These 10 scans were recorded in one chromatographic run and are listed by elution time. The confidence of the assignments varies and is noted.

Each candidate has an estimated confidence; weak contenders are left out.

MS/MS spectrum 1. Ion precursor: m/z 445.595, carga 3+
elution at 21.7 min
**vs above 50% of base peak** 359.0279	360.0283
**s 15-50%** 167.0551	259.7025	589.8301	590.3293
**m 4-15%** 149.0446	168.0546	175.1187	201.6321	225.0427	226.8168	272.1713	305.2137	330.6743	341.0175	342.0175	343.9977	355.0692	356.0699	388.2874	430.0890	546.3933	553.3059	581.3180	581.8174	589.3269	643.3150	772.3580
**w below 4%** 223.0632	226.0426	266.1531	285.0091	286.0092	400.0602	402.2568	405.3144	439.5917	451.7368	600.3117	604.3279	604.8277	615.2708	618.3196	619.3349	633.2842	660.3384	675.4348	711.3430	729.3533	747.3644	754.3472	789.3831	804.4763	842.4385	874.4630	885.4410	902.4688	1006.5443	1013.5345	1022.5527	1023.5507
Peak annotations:
175.1187	y1 +R
402.2568	y3 +AR
201.6321	y3(2+)
266.1531	y4(2+) +E
660.3384	y5 +E
330.6743	y5(2+)
789.3831	y6 +E
902.4688	y7 +L
451.7368	y7(2+)
546.3933	b2 +K(+304.21)L
675.4348	b3 +E
804.4763	b4 +E
643.3150	y5-NH3
772.3580	y6-NH3
885.4410	y7-NH3
405.3144	a1
439.5917	precursor-H2O(3+)
305.2137	intact tag
What it could be:
1. K(+304.21)LEEEARR - 0.90

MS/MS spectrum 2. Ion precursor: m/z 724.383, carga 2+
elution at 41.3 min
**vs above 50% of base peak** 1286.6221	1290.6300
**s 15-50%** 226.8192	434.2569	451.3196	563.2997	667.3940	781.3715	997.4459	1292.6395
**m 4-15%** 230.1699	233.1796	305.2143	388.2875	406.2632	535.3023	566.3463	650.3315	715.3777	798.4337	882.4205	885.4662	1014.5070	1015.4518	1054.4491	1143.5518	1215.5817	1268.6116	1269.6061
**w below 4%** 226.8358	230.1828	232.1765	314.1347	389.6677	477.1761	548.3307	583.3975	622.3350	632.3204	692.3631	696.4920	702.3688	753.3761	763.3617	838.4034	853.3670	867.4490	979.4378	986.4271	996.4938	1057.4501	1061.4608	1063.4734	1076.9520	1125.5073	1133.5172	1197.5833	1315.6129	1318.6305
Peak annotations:
451.3196	y1 +K(+304.21)
566.3463	y2 +D
667.3940	y3 +T
798.4337	y4 +M
885.4662	y5 +S
1014.5070	y6 +E
434.2569	b1 +(+304.21)-E
563.2997	b2 +E
650.3315	b3 +S
781.3715	b4 +M
882.4205	b5 +T
997.4459	b6 +D
548.3307	y2-H2O
867.4490	y5-H2O
996.4938	y6-H2O
632.3204	b3-H2O
763.3617	b4-H2O
979.4378	b6-H2O
406.2632	a1
535.3023	a2
622.3350	a3
753.3761	a4
715.3777	precursor-H2O(2+)
305.2143	intact tag
What it could be:
1. (+304.21)-EESMTDK(+304.21) - 0.99

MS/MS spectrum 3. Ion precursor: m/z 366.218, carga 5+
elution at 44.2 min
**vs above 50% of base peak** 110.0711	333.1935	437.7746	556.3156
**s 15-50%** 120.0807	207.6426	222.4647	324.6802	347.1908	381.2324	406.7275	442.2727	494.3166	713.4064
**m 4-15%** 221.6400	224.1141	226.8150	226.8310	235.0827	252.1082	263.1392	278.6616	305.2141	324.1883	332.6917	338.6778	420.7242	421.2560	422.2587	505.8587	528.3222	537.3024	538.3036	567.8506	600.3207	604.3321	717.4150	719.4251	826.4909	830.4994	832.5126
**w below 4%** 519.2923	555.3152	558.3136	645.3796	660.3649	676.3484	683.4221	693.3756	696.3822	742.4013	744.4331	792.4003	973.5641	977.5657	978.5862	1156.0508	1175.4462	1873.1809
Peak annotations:
381.2324	y4(2+)
437.7746	y5(2+) +L
494.3166	y6(2+) +L
567.8506	y7(2+) +F
442.2727	b1 +(+304.21)-H
221.6400	b1(2+)
556.3156	b2 +N
278.6616	b2(2+)
693.3756	b3 +H
347.1908	b3(2+)
420.7242	b4(2+) +F
744.4331	y4-NH3
538.3036	b2-H2O
676.3484	b3-NH3
338.6778	b3-NH3(2+)
528.3222	a2
224.1141	int NH-CO
252.1082	int NH
110.0711	imm. H
120.0807	imm. F
305.2141	intact tag
What it could be:
1. (+304.21)-HNHFLLN(-17.03)GK(+304.21)R - 0.70
2. none of these - 0.30

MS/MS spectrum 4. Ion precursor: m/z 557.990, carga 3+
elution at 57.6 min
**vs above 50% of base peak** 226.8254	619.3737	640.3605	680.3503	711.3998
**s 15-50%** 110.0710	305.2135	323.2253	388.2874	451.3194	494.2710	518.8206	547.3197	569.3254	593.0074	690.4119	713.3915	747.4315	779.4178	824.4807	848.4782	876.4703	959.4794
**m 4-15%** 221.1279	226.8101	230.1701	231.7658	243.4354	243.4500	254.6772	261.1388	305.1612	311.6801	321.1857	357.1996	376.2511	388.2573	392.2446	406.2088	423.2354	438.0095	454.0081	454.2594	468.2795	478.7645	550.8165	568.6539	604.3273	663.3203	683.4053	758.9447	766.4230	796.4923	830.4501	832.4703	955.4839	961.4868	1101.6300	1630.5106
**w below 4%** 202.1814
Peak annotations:
451.3194	y1 +K(+304.21)
254.6772	y2(2+) +G
619.3737	y3 +E(-18.01)
690.4119	y4 +A
747.4315	y5 +G
848.4782	y6 +T
468.2795	b1 +(+304.21)-Y
569.3254	b2 +T
640.3605	b3 +A
711.3998	b4 +A
824.4807	b5 +I
683.4053	a4
796.4923	a5
305.2135	intact tag
What it could be:
1. (+304.21)-YTAAITGAE(-18.01)GK(+304.21) - 0.85
2. none of these - 0.15

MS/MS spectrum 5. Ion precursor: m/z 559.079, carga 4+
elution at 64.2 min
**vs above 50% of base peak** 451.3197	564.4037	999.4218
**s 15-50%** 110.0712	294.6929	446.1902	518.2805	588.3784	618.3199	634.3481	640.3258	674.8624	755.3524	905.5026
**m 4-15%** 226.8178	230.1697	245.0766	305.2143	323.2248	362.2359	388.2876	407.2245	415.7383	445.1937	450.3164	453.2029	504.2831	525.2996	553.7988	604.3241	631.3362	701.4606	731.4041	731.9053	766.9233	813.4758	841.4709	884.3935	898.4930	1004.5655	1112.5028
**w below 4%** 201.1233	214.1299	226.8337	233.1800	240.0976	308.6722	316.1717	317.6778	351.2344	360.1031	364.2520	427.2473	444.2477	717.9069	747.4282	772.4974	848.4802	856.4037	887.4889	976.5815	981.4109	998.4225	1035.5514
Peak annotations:
451.3197	y1 +K(+304.21)
588.3784	y2 +H
294.6929	y2(2+)
701.4606	y3 +L
351.2344	y3(2+)
772.4974	y4 +A
631.3362	b3 +(+304.21)-Q(-17.03)QS
841.4709	b5 +PL
898.4930	b6 +G
1035.5514	b7 +H
518.2805	b7(2+)
553.7988	b8(2+) +A
618.3199	b9(2+) +E
674.8624	b10(2+) +L
731.4041	b11(2+) +L
766.9233	b12(2+) +A
813.4758	a5
110.0712	imm. H
305.2143	intact tag
731.9053	b11(2+)+i
What it could be:
1. (+304.21)-Q(-17.03)QSPLGHAELLALHK(+304.21) - 0.35
2. (+304.21)-QQ(-17.03)SPLGHAELLALHK(+304.21) - 0.35
3. none of these - 0.30

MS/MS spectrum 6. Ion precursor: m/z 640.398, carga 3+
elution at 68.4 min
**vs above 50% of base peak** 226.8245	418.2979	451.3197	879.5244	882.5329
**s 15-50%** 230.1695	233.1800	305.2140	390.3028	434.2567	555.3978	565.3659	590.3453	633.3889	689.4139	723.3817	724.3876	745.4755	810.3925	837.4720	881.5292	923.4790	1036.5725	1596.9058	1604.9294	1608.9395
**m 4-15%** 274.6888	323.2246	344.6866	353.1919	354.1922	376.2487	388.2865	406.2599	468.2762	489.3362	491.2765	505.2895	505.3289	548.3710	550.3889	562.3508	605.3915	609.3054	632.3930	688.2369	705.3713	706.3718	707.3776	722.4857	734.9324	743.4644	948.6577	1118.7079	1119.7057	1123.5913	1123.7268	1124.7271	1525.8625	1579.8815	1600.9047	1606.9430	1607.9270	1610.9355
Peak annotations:
451.3197	y1 +K(+304.21)
555.3978	y4(2+) +IIK(+304.21)
743.4644	y7(2+) +AW(+3.99)D
434.2567	b1 +(+304.21)-E
505.2895	b2 +A
810.3925	b4 +W(+3.99)D
923.4790	b5 +I
1036.5725	b6 +I
734.9324	b7(2+) +K(+304.21)
406.2599	a1
305.2140	intact tag
What it could be:
1. (+304.21)-EAW(+3.99)DIIK(+304.21)K(+304.21) - 0.85
2. none of these - 0.15

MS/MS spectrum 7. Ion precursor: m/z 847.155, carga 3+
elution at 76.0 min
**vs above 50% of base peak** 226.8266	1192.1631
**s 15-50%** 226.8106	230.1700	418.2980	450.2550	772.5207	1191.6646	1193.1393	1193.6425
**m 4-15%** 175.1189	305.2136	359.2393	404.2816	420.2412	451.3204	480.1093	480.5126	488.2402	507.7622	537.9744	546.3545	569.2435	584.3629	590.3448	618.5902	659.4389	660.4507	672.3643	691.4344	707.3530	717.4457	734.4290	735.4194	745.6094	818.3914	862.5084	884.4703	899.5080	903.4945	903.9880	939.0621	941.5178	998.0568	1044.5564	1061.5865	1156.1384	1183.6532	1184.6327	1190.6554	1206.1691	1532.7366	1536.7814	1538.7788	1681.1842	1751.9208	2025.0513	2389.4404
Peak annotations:
175.1189	y1 +R
359.2393	y3 +AI
672.3643	y6 +PSQ(+0.98)
899.5080	y8 +AR
450.2550	y8(2+)
507.7622	y9(2+) +D
884.4703	y17(2+)
1061.5865	y20(2+) +QII
418.2980	b1 +(+304.21)-L
546.3545	b2 +Q
659.4389	b3 +I
772.5207	b4 +I
305.2136	intact tag
What it could be:
1. (+304.21)-LQIIPAQSVIASDARPSQ(+0.98)AIR - 0.85
2. none of these - 0.15

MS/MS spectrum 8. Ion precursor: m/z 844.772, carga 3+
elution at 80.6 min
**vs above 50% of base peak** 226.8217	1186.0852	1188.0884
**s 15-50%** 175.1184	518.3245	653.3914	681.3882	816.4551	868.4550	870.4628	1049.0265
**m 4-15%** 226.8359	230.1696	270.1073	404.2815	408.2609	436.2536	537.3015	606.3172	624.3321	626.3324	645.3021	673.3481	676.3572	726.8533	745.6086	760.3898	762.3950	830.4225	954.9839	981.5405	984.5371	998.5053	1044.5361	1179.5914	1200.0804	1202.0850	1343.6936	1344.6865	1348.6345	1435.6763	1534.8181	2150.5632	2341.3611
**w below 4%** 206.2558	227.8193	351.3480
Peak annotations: none
What it could be: no peptide assigned

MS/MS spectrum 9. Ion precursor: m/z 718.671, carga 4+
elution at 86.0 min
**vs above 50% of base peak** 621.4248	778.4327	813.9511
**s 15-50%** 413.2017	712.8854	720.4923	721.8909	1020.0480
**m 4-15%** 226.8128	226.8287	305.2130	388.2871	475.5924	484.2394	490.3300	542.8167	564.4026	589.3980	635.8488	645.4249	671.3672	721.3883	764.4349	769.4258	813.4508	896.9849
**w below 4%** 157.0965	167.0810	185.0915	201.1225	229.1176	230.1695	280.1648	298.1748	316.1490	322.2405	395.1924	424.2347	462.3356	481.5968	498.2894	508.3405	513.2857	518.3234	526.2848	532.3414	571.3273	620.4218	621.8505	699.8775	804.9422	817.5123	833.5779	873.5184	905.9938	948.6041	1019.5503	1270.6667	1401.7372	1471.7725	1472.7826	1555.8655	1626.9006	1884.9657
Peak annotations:
564.4026	y2 +K(+304.21)I
621.4248	y3 +G
720.4923	y4 +V
833.5779	y5 +L
948.6041	y6 +D
542.8167	b3(2+) +(+304.21)-W(+31.99)K(+304.21)E
571.3273	b4(2+) +G
635.8488	b5(2+) +E
671.3672	b6(2+) +A
721.8909	b7(2+) +T
1555.8655	b8 +L
778.4327	b8(2+)
1626.9006	b9 +A
813.9511	b9(2+)
905.9938	b11(2+) +PS
1020.0480	b13(2+) +LD
712.8854	b7-H2O(2+)
769.4258	b8-H2O(2+)
804.9422	b9-H2O(2+)
896.9849	b11-H2O(2+)
157.0965	int VG
167.0810	int PS-H2O
185.0915	int PS
201.1225	int SL
229.1176	int LD
280.1648	int PSL-H2O
298.1748	int PSL
316.1490	int SLD
413.2017	int PSLD
462.3356	int GK(+304.21)-CO
490.3300	int GK(+304.21)
526.2848	int PSLDL
589.3980	int VGK(+304.21)
305.2130	intact tag
What it could be:
1. (+304.21)-W(+31.99)K(+304.21)EGEATLAPSLDLVGK(+304.21)I - 0.90

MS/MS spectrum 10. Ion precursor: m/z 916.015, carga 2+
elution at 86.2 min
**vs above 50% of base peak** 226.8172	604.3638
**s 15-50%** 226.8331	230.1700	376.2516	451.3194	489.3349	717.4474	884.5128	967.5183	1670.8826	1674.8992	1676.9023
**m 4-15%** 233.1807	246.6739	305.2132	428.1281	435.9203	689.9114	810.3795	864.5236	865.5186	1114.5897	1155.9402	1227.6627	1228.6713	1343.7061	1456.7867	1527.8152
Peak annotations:
451.3194	y1 +K(+304.21)
967.5183	y7
1114.5897	y8 +F
1227.6627	y9 +L
376.2516	b1 +(+304.21)-A
489.3349	b2 +I
604.3638	b3 +D
717.4474	b4 +L
864.5236	b5 +F
305.2132	intact tag
1228.6713	y9+i
What it could be:
1. (+304.21)-AIDLFGGN(-17.03)GFTK(+304.21) - 0.70
2. none of these - 0.30

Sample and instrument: enzyme=trypsin. Run on Orbitrap Fusion Lumos.